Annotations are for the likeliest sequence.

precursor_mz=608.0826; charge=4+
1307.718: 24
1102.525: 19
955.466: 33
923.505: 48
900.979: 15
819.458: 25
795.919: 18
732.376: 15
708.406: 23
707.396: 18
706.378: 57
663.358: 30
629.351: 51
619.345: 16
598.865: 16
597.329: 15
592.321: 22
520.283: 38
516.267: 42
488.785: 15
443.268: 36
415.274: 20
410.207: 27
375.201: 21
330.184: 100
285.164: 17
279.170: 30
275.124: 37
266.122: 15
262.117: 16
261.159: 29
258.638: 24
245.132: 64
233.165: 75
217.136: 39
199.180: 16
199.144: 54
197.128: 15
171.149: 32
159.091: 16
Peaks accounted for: y6 at 706.38; b5 at 629.35; b4 at 516.27; y4 at 520.28; b2 at 275.12; y7 at 819.46; b4 2+ at 258.64; b6-H2O at 708.41; int(PIHFP) at 592.32; y13 2+ at 795.92; y5 at 619.35; b8 2+ at 488.79; y15 2+ at 900.98
Putative peptide: HHLQIPIHFPKDFLSVMLEK (confidence 90%)
Molecular formula: C115H177N29O27S
Theoretical neutral mass: 2428.3089 Da
Intensity explained: 31%
Backbone bonds with an ion: 9 of 19
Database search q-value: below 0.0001
Source protein: Glutathione S-transferase kappa 1 (GSTK1, Q9Y2Q3)
Residues: 75-94
Precursor neutral mass: 2428.301 Da

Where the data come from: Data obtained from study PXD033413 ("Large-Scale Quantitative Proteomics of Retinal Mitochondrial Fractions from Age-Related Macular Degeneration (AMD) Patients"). Sample organism: Homo sapiens. Experimental condition: material: retinal pigment epithelium, organelle-enriched fraction; clinical group: early AMD (Minnesota Grading System stage 2). The peptides result from digestion with trypsin. For these measurements the instrument was Orbitrap Fusion Lumos.